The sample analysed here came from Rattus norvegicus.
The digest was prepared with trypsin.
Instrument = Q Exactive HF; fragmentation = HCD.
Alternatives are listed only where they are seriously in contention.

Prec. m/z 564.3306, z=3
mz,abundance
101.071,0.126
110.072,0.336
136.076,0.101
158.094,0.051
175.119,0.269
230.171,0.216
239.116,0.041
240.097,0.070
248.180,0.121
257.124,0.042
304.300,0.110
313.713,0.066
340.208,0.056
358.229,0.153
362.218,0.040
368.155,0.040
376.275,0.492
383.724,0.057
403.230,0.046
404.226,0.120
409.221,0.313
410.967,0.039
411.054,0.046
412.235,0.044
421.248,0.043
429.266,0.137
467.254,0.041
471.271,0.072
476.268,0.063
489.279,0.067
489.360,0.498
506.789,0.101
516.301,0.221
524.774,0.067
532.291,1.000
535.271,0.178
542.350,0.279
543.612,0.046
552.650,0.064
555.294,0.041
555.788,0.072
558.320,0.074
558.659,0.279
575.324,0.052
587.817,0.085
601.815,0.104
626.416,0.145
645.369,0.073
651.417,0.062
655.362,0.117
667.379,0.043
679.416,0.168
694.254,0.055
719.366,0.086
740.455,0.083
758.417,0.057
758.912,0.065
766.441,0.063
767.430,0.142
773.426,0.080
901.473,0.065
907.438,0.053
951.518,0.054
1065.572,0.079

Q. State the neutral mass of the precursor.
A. Mass (neutral) 1689.970 Da, computed as (m/z − 1.00728) × 3.

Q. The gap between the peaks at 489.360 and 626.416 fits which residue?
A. A residue mass of 137.059, that of histidine (H), matches the observed gap of 137.056.

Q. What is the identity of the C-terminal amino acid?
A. K (lysine).

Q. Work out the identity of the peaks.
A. 101.07 [Q immonium] | 110.07 [H immonium] | 230.17 [tag ion] | 313.71 [y3^2+] | 340.21 [b4^2+] | 358.23 [b1] | 362.22 [y4-NH3^2+] | 376.28 [y1] | 383.72 [b5^2+] | 403.23 [b6-H2O^2+] | 409.22 [int(ALHS)] | 412.24 [b6^2+] | 429.27 [b2] | 467.25 [b7-H2O^2+] | 476.27 [b7^2+] | 489.36 [y2] | 506.79 [y7^2+] | 524.77 [b8-NH3^2+] | 542.35 [b3] | 558.66 [precursor-NH3^3+] | 575.32 [y8^2+] | 601.82 [b9^2+] | 626.42 [y3] | 667.38 [y10^2+] | 740.46 [y4] | 766.44 [b5] | 951.52 [b7] | 1065.57 [b8]

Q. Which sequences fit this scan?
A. [+229.1629]-QALHSGQNHLK[+229.1629]
Probability correct: 0.99

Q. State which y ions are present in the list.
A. y1, y2, y3, y4, y7, y8 and y10.

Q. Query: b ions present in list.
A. b1, b2, b3, b4, b5, b6, b7, b8 and b9.

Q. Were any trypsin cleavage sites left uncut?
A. Missed cleavages: none.

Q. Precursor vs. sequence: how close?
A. Calc. m/z 564.3300, error +1.1 ppm.